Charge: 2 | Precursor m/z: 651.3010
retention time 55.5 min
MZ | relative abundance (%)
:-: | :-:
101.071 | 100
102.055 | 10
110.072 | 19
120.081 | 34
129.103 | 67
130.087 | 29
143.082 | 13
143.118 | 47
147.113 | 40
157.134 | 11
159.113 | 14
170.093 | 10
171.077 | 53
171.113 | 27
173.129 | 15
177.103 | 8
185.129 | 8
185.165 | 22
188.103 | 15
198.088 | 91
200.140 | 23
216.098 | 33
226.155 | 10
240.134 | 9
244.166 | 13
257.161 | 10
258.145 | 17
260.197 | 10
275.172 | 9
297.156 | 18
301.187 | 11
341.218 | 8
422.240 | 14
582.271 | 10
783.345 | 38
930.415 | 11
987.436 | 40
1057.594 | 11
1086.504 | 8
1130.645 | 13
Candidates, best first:
* (+57.02)-ASVGFGGSC(+57.02)FQK	70%
Neutral mass: 1300.587 Da
Labelled peaks: 101.071: a1+, 120.081: imm. F, 129.103: y1-H2O+, 130.087: y1-NH3+, 147.113: y1+, 188.103: a2+, 198.088: b2-H2O+, 216.098: b2+, 257.161: y2-H2O+, 258.145: y2-NH3+, 275.172: y2+, 297.156: b3-H2O+, 422.240: y3+, 582.271: y4+, 783.345: y7+, 930.415: y8+, 987.436: y9+, 1086.504: y10+

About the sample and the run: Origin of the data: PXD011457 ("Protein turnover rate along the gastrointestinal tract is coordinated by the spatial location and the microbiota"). Sample origin: Mus musculus. Sample conditions: fraction: SAX fraction pH 11. The peptides result from digestion with trypsin. MS2 fragmentation method: HCD.